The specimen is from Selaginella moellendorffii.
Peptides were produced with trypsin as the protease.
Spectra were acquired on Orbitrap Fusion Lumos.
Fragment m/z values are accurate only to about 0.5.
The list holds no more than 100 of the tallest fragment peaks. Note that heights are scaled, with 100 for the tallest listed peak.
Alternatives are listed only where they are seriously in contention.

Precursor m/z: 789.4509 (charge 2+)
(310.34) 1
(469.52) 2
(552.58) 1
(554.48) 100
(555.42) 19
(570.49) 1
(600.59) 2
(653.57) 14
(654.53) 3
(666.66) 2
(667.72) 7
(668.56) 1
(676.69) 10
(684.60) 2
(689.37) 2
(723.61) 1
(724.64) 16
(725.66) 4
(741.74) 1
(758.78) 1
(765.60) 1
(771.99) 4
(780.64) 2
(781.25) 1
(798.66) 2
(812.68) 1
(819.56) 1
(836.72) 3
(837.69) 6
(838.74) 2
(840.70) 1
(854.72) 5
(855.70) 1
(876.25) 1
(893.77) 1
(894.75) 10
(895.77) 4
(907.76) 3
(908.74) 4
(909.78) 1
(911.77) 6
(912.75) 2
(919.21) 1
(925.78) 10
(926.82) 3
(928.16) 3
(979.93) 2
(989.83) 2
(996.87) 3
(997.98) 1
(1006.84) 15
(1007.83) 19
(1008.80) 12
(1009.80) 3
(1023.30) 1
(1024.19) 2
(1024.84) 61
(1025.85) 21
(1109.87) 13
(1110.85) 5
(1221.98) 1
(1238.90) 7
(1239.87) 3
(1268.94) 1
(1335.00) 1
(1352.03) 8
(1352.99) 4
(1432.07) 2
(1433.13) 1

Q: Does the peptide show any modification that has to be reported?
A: No modifications to list.

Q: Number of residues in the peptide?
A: Residue count: 14.

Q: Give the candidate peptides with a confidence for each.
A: LILETNGLAVPFYK [near certain]

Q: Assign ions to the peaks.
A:
m/z 554.48: y4
m/z 555.42: y4 M+1
m/z 653.57: y5
m/z 654.53: y5 M+1
m/z 676.69: y12++
m/z 684.60: b6
m/z 724.64: y6
m/z 725.66: y6 M+1
m/z 780.64: prec-H2O++
m/z 836.72: b8-H2O
m/z 854.72: b8
m/z 855.70: b8 M+1
m/z 894.75: y8
m/z 895.77: y8 M+1
m/z 907.76: b9-H2O
m/z 908.74: b9-NH3
m/z 909.78: b9-NH3 M+1
m/z 925.78: b9
m/z 926.82: b9 M+1
m/z 996.87: a10
m/z 1006.84: b10-H2O
m/z 1007.83: b10-NH3
m/z 1008.80: y9
m/z 1009.80: y9 M+1
m/z 1024.84: b10
m/z 1025.85: b10 M+1
m/z 1109.87: y10
m/z 1110.85: y10 M+1
m/z 1238.90: y11
m/z 1239.87: y11 M+1
m/z 1268.94: b12
m/z 1352.03: y12
m/z 1352.99: y12 M+1

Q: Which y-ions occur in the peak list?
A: y4, y5, y6, y8, y9, y10, y11 and y12.